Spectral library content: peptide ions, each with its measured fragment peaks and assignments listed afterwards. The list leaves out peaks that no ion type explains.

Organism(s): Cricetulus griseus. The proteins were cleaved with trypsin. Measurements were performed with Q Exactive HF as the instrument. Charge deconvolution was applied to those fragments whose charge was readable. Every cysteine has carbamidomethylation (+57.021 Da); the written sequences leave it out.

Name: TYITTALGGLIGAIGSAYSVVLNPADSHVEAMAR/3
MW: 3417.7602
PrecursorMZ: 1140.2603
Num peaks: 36
173.091 5 int TA
175.118 6 y1
197.127 4 int IT-H2O
215.138 5 int IT
237.123 20 a2
242.149 4 int ALG
265.118 14 b2
341.217 5 int LGGL
360.191 7 b3-H2O
378.199 5 b3
448.234 10 y4
461.236 4 b4-H2O
479.254 5 b4
562.291 5 b5-H2O
577.277 9 y5
592.278 7 y11^2
633.319 8 b6-H2O
651.331 7 b6
676.342 5 y6
746.411 4 b7-H2O
860.445 9 b9-H2O
878.458 6 b9
900.433 51 y8
1015.459 12 y9
1165.554 6 y11-H2O
1166.522 5 y11-NH3
1183.551 100 y11
1214.624 4 y24^2
1262.659 4 y25-NH3^2
1280.563 4 y12-NH3
1297.594 53 y12
1410.675 44 y13
1509.749 40 y14
1695.843 23 y16
1858.891 16 y17
2073.971 22 y20
Confidence in the match: 99%

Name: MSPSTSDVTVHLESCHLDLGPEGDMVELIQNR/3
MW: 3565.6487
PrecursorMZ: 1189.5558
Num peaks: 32
175.118 8 y1
185.091 5 int SP
191.084 6 a2
219.079 5 b2
417.218 14 y3
488.196 19 int PSTSD
530.302 12 y4
587.265 6 int PSTSDV
643.388 19 y5
700.842 6 y12^2
772.427 19 y6
871.491 8 y7
1002.540 47 y8
1142.502 5 b11
1174.584 30 y10
1273.103 5 y22-NH3^2
1283.079 6 b24^2
1384.637 6 b13
1400.685 72 y12
1457.703 100 y13
1523.724 5 y27-NH3^2
1532.224 10 y27^2
1570.782 72 y14
1685.828 23 y15
1798.870 16 y16
1996.849 12 b18
2425.118 18 y21
2562.205 62 y22
2762.313 43 y24
2861.376 25 y25
3164.458 10 y28
3251.484 11 y29
Confidence in the match: 99%

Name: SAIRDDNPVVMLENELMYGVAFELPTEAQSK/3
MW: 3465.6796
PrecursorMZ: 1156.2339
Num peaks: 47
169.133 6 int PV-CO
197.127 5 int PV
217.136 4 int ML-CO
226.081 4 int EN-H2O
234.145 7 y2
243.133 4 int LE
244.092 8 int EN
245.131 4 int ML
296.195 4 int PVV
328.149 5 int PTE
339.165 3 int LEN-H2O
344.193 6 y3-H2O
345.174 7 y3-NH3
348.153 3 int AFE
357.175 10 int LEN
362.202 8 y3
373.134 4 int ENE
374.173 3 int MLE
399.187 6 int PTEA
433.240 19 y4
484.745 5 b9^2
486.215 6 int LENE
488.216 5 int MLEN
527.244 9 int PTEAQ
562.287 7 y5
599.794 3 b11^2
614.278 5 int PTEAQS
658.314 13 b6
742.368 5 y7-H2O
743.353 9 y7-NH3
760.382 100 y7
772.357 20 b7
873.466 38 y8
940.479 9 a9
968.478 24 b9
984.493 7 y9-H2O
1002.509 19 y9
1039.551 14 a10
1067.544 68 b10
1149.574 36 y10
1198.584 30 b11
1220.614 38 y11
1311.667 17 b12
1376.700 22 y13
1539.754 10 y14
1670.806 4 y15
1683.797 34 b15
Confidence in the match: 99%